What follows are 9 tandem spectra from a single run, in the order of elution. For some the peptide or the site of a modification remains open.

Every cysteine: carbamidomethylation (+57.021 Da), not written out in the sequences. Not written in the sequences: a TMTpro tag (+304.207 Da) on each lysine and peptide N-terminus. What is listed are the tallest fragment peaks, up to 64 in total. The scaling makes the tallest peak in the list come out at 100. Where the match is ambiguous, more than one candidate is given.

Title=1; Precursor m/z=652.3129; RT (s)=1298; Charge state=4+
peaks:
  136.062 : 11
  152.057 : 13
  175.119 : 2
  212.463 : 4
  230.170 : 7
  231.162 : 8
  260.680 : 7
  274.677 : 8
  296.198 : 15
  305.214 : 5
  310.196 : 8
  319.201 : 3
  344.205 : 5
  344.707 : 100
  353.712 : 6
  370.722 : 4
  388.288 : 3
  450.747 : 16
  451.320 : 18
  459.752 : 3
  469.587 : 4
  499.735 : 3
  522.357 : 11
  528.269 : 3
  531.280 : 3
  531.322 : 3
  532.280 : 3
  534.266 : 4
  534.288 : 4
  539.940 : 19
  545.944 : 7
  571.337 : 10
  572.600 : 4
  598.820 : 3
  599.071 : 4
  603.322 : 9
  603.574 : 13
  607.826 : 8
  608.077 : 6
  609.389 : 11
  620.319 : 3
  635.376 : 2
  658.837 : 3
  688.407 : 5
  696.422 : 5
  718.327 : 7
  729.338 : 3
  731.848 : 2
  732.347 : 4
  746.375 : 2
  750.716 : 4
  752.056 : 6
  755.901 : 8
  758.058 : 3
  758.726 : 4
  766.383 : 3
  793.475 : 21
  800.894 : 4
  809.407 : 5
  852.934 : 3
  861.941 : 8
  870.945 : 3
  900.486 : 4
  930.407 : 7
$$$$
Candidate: RSAS(ph)PDYNRTNS(ph)PSSAK, probability 0.85; alternatively RSAS(ph)PDYNRT(ph)NSPSSAK, probability 0.15
Localization is not certain.
Matched intensity: 50%; Protein match: E3 ubiquitin-protein ligase TRIP12 (Trip12, G5E870); Protein positions: 74-90; Observed mass: 2605.222 Da
Matched peaks under the best match:
| m/z | ion |
|---|---|
| 231.162 | b1(2+) |
| 274.677 | b2(2+) |
| 305.214 | whole tag |
| 310.196 | b3(2+) |
| 344.707 | b4-98(2+) |
| 450.747 | b6-98(2+) |
| 451.320 | y1 |
| 499.735 | b6(2+) |
| 522.357 | y2 |
| 531.322 | b2-17 |
| 532.280 | b7-98(2+) |
| 609.389 | y3 |
| 688.407 | b4-98 |
| 696.422 | y4 |
| 755.901 | y11-98(2+) |
| 793.475 | y5 |
| 861.941 | y13-98(2+) |
| 900.486 | b6-98 |

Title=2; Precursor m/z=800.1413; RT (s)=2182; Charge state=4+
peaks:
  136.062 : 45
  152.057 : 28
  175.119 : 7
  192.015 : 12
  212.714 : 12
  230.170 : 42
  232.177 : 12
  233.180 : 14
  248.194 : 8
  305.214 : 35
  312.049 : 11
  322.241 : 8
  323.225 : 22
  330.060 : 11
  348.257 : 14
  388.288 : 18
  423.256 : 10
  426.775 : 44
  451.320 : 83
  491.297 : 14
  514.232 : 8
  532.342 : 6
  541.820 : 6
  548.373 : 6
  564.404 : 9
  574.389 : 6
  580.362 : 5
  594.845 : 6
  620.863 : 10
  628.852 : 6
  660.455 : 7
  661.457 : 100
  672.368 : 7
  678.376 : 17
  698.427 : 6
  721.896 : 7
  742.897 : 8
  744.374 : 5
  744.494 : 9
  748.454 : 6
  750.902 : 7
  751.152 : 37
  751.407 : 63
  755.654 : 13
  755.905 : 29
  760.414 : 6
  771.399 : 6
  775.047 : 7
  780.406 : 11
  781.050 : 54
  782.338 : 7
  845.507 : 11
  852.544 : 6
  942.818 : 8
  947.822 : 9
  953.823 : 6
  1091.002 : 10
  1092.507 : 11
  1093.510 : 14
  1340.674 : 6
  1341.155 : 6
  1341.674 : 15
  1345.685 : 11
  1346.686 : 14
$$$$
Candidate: KDETSSSS(ph)EANSRCQT(ph)PIK, probability 0.50; alternatively KDETSSSSEANS(ph)RCQT(ph)PIK, probability 0.35; alternatively KDETSSS(ph)SEANSRCQT(ph)PIK, probability 0.05
Localization is not certain.
Protein match: Histone-lysine N-methyltransferase EZH2 (Ezh2, Q61188); Protein positions: 401-419; Observed mass: 3196.536 Da
Matched peaks under the best match:
| m/z | ion |
|---|---|
| 305.214 | whole tag |
| 426.775 | b2(2+) |
| 451.320 | y1 |
| 491.297 | b3(2+) |
| 541.820 | b4(2+) |
| 564.404 | y2 |
| 594.845 | y7-98(2+) |
| 628.852 | b6(2+) |
| 661.457 | y3 |
| 672.368 | b7(2+) |
| 744.374 | y9(2+) |
| 744.494 | y4-98 |
| 771.399 | b9-98(2+) |
| 852.544 | b2 |

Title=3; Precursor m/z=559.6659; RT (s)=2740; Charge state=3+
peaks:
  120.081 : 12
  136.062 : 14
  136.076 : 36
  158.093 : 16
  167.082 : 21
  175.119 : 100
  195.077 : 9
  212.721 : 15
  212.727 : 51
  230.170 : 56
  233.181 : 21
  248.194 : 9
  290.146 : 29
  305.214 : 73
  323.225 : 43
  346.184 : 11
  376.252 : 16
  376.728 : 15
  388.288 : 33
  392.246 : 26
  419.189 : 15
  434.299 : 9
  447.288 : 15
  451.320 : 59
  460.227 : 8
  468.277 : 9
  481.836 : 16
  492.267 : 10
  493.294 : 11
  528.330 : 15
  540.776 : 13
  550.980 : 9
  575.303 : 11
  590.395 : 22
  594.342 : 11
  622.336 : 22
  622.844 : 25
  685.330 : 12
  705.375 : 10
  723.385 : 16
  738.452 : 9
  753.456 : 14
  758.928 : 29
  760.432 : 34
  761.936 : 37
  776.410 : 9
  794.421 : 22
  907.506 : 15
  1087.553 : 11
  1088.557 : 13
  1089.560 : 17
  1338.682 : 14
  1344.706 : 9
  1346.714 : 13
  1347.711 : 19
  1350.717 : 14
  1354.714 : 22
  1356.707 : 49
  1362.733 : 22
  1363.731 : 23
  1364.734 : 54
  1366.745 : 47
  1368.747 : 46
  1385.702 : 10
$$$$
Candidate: STETALYRK, probability 0.99
Matched intensity: 25%; Protein match: Peptidyl-prolyl cis-trans isomerase FKBP8 (Fkbp8, O35465); Protein positions: 348-356; Observed mass: 1675.976 Da
Matched peaks:
| m/z | ion |
|---|---|
| 136.076 | immonium Y |
| 305.214 | whole tag |
| 392.246 | b1 |
| 451.320 | y1 |
| 493.294 | b2 |
| 528.330 | y6(2+) |
| 590.395 | y2-17 |
| 594.342 | a3 |
| 622.336 | b3 |
| 705.375 | b4-18 |
| 723.385 | b4 |
| 753.456 | y3-17 |
| 776.410 | b5-18 |
| 794.421 | b5 |
| 907.506 | b6 |

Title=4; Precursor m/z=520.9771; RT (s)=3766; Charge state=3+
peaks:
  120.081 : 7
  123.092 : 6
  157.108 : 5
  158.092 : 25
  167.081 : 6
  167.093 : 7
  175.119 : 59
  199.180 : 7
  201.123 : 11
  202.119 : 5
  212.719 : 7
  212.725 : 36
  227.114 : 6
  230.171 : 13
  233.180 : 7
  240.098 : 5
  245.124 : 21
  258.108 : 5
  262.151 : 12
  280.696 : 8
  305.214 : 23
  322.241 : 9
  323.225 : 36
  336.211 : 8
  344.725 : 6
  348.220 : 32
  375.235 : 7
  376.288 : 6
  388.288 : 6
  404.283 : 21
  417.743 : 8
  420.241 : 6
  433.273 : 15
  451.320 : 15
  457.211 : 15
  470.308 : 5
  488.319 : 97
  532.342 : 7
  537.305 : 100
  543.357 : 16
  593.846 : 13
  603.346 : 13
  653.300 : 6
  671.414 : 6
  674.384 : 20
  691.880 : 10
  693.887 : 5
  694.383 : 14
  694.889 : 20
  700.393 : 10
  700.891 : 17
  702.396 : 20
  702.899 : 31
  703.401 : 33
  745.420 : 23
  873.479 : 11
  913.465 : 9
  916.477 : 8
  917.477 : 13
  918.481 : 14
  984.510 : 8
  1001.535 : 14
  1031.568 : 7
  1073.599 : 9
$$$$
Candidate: VRQQAADLISR, probability 0.99
Matched intensity: 54%; Protein match: Splicing factor 3B subunit 1 (Sf3b1, Q99NB9); Protein positions: 947-957; Observed mass: 1559.909 Da
Matched peaks:
| m/z | ion |
|---|---|
| 157.108 | y1-18 |
| 158.092 | y1-17 |
| 175.119 | y1 |
| 201.123 | int(IS) |
| 245.124 | y2-17 |
| 258.108 | int(AAD) |
| 262.151 | y2 |
| 280.696 | b2(2+) |
| 305.214 | whole tag |
| 336.211 | b3-17(2+) |
| 344.725 | b3(2+) |
| 375.235 | y3 |
| 376.288 | a1 |
| 404.283 | b1 |
| 470.308 | y4-18 |
| 488.319 | y4 |
| 537.305 | b7(2+) |
| 543.357 | b2-17 |
| 593.846 | b8(2+) |
| 603.346 | y5 |
| 671.414 | b3-17 |
| 674.384 | y6 |
| 745.420 | y7 |
| 873.479 | y8 |
| 984.510 | y9-17 |
| 1001.535 | y9 |
| 1073.599 | b7 |

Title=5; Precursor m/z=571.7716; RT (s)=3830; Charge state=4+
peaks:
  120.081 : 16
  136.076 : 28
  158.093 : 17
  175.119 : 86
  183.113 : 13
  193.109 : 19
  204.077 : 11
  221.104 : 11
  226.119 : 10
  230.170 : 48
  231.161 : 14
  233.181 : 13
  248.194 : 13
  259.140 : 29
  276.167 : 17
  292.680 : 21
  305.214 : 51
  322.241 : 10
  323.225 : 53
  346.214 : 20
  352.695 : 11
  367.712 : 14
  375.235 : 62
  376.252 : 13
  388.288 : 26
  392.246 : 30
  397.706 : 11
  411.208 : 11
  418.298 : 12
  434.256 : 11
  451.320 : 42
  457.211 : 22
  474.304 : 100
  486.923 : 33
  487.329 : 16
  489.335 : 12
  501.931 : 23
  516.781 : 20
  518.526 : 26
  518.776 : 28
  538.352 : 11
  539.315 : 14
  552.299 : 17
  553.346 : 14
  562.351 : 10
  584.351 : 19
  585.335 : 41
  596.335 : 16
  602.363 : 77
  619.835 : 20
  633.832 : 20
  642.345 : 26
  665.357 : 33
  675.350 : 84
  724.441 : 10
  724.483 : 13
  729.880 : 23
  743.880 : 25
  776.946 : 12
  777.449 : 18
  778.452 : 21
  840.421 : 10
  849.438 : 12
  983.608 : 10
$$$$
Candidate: SFGS(ph)PNRAYT(ph)HQVVTR, probability 0.80; alternatively SFGS(ph)PNRAY(ph)THQVVTR, probability 0.20
Localization is not certain.
Protein match: Cyclin-dependent kinase 7 (Cdk7, Q03147); Protein positions: 161-176; Observed mass: 2283.057 Da
Matched peaks under the best match:
| m/z | ion |
|---|---|
| 120.081 | immonium F |
| 136.076 | immonium Y |
| 158.093 | y1-17 |
| 175.119 | y1 |
| 259.140 | y2-17 |
| 276.167 | y2 |
| 292.680 | y5-18(2+) |
| 305.214 | whole tag |
| 375.235 | y3 |
| 392.246 | b1 |
| 474.304 | y4 |
| 516.781 | b7-98(2+) |
| 539.315 | b2 |
| 552.299 | b8-98(2+) |
| 584.351 | y5-18 |
| 585.335 | y5-17 |
| 596.335 | b3 |
| 602.363 | y5 |
| 633.832 | b9-98(2+) |
| 665.357 | b4-98 |

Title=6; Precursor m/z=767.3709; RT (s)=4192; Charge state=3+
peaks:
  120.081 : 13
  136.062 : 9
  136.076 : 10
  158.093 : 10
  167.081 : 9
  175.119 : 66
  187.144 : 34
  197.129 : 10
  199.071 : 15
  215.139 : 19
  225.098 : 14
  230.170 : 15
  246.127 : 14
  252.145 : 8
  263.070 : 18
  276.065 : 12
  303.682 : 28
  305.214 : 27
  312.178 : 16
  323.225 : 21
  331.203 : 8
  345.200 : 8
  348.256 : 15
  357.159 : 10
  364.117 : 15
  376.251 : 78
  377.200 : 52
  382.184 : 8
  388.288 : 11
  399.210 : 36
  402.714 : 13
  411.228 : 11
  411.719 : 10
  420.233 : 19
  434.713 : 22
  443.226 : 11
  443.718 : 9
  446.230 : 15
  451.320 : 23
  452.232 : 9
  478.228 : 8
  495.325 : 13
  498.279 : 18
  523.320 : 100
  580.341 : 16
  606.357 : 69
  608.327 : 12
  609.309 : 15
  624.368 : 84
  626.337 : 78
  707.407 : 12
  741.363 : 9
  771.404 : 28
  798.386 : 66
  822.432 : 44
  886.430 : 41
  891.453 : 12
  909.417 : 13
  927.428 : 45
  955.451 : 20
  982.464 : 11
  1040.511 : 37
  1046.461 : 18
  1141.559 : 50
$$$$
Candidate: AFTM(ox)DCITLEGDQVSHR, probability 0.99
Matched intensity: 73%; Protein match: Structural maintenance of chromosomes protein 3 (Smc3, Q9CW03); Protein positions: 645-661; Observed mass: 2299.091 Da
Matched peaks:
| m/z | ion |
|---|---|
| 120.081 | immonium F |
| 158.093 | y1-17 |
| 175.119 | y1 |
| 187.144 | int(IT-28) |
| 197.129 | int(IT-18) |
| 215.139 | int(IT) |
| 225.098 | int(SH) |
| 263.070 | int(M(ox)D) |
| 276.065 | int(DC) |
| 305.214 | whole tag |
| 312.178 | y2 |
| 348.256 | a1 |
| 364.117 | int(TM(ox)D) |
| 376.251 | b1 |
| 382.184 | y3-17 |
| 399.210 | y3 |
| 495.325 | a2 |
| 498.279 | y4 |
| 523.320 | b2 |
| 606.357 | b3-18 |
| 608.327 | y5-18 |
| 609.309 | y5-17 |
| 624.368 | b3 |
| 626.337 | y5 |
| 707.407 | b4-64 |
| 741.363 | y6 |
| 771.404 | b4 |
| 798.386 | y7 |
| 822.432 | b5-64 |
| 886.430 | b5 |
| 909.417 | y8-18 |
| 927.428 | y8 |
| 982.464 | b6-64 |
| 1040.511 | y9 |
| 1046.461 | b6 |
| 1141.559 | y10 |

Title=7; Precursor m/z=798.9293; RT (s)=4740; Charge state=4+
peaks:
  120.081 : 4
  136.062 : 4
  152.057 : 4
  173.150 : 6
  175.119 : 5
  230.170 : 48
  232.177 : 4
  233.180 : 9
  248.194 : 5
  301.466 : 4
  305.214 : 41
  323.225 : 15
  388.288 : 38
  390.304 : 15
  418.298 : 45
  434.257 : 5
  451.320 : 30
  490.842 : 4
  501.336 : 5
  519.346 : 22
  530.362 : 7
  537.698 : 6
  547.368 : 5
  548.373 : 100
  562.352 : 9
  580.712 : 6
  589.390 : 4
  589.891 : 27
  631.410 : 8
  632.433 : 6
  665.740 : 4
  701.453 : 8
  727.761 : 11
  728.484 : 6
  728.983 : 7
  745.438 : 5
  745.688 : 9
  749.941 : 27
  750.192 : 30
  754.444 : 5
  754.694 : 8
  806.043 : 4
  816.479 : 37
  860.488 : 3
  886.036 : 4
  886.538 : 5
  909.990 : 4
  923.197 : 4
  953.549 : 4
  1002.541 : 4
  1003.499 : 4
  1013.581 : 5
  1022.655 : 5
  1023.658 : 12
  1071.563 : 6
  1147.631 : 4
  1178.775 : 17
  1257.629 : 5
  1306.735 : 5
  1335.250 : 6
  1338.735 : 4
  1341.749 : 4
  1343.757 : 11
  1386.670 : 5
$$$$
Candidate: LTLS(ph)DGES(ph)GEEKPTKPK, probability 0.99
Matched intensity: 52%; Protein match: Transcriptional regulator ATRX (Atrx, Q61687); Protein positions: 1332-1348; Observed mass: 3191.688 Da
Matched peaks:
| m/z | ion |
|---|---|
| 305.214 | whole tag |
| 390.304 | a1 |
| 418.298 | b1 |
| 451.320 | y1 |
| 490.842 | y3(2+) |
| 501.336 | b2-18 |
| 519.346 | b2 |
| 530.362 | y2-18 |
| 537.698 | y6(3+) |
| 548.373 | y2 |
| 562.352 | int(EK) |
| 580.712 | y7(3+) |
| 589.891 | y5(2+) |
| 631.410 | int(KPT) |
| 632.433 | b3 |
| 701.453 | b4-98 |
| 806.043 | y6(2+) |
| 816.479 | b5-98 |
| 1002.541 | b7-98 |
| 1178.775 | y5 |

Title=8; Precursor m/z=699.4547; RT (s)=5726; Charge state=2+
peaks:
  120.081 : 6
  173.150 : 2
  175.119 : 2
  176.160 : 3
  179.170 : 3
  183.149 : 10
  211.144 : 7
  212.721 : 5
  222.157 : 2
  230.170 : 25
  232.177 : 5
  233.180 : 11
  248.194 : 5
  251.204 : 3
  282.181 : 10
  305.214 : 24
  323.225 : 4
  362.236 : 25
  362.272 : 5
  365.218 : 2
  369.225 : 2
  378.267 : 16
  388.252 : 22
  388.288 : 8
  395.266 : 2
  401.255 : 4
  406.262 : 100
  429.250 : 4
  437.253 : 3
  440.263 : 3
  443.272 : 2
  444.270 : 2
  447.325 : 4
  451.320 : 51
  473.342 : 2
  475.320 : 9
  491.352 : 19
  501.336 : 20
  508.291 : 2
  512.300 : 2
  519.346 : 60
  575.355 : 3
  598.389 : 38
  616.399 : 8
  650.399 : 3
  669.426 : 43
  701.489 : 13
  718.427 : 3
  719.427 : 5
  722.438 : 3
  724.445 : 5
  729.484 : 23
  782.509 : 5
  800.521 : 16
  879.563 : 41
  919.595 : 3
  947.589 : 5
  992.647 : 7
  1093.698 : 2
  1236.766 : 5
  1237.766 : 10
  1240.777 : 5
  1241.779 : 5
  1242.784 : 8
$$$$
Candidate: TLPIAFK, probability 0.99
Matched intensity: 70%; Protein match: Runt-related transcription factor 1 (Runx1, Q03347); Protein positions: 84-90; Observed mass: 1396.895 Da
Matched peaks:
| m/z | ion |
|---|---|
| 120.081 | immonium F |
| 183.149 | int(LP-28) |
| 211.144 | int(LP) |
| 282.181 | int(PIA) |
| 305.214 | whole tag |
| 378.267 | a1 |
| 395.266 | int(LPIA) |
| 406.262 | b1 |
| 429.250 | int(PIAF) |
| 451.320 | y1 |
| 491.352 | a2 |
| 501.336 | b2-18 |
| 519.346 | b2 |
| 598.389 | y2 |
| 616.399 | b3 |
| 669.426 | y3 |
| 701.489 | a4 |
| 729.484 | b4 |
| 782.509 | y4 |
| 800.521 | b5 |
| 879.563 | y5 |
| 919.595 | a6 |
| 947.589 | b6 |
| 992.647 | y6 |

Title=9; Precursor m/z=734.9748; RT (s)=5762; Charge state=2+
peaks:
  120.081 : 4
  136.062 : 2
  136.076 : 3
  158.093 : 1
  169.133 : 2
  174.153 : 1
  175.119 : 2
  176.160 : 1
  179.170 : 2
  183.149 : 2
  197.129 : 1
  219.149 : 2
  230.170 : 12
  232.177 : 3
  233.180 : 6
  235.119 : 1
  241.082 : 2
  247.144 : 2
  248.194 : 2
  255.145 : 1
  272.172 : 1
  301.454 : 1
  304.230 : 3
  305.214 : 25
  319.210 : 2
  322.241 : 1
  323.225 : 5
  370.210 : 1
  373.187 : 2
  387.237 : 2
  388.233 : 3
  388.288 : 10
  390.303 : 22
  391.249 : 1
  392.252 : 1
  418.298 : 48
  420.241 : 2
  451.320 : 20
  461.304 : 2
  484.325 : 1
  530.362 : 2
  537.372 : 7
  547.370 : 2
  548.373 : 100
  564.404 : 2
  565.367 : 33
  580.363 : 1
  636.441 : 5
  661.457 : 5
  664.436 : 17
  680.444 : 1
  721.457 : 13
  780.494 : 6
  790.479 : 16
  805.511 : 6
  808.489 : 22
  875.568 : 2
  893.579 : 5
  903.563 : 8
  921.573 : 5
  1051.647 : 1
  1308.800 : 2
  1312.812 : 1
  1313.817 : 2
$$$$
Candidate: LFVGSIPK, probability 0.99
Matched intensity: 79%; Observed mass: 1467.935 Da
Matched peaks:
| m/z | ion |
|---|---|
| 120.081 | immonium F |
| 219.149 | int(FV-28) |
| 247.144 | int(FV) |
| 305.214 | whole tag |
| 390.303 | a1 |
| 418.298 | b1 |
| 451.320 | y1 |
| 530.362 | y2-18 |
| 537.372 | a2 |
| 548.373 | y2 |
| 565.367 | b2 |
| 636.441 | a3 |
| 661.457 | y3 |
| 664.436 | b3 |
| 721.457 | b4 |
| 780.494 | a5 |
| 790.479 | b5-18 |
| 805.511 | y5 |
| 808.489 | b5 |
| 893.579 | a6 |
| 903.563 | b6-18 |
| 921.573 | b6 |
| 1051.647 | y7 |

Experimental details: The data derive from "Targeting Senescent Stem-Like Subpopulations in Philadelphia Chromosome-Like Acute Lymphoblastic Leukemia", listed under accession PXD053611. The sample is from Mus musculus. Recorded for this sample: run type: fraction series; material: leukemia cells from xenograft; health: CRLF2-rearranged Ph-like B-cell acute lymphoblastic leukemia; treatment: ruxolitinib in vivo; extract: TiO2 phosphopeptide enrichment; mixed channels: ruxolitinib 0, 3, 7, 28, 56 days in two xenograft models; fraction: 15. The peptides come from proteins digested with trypsin. Instrument: Q Exactive HF; fragmentation: HCD.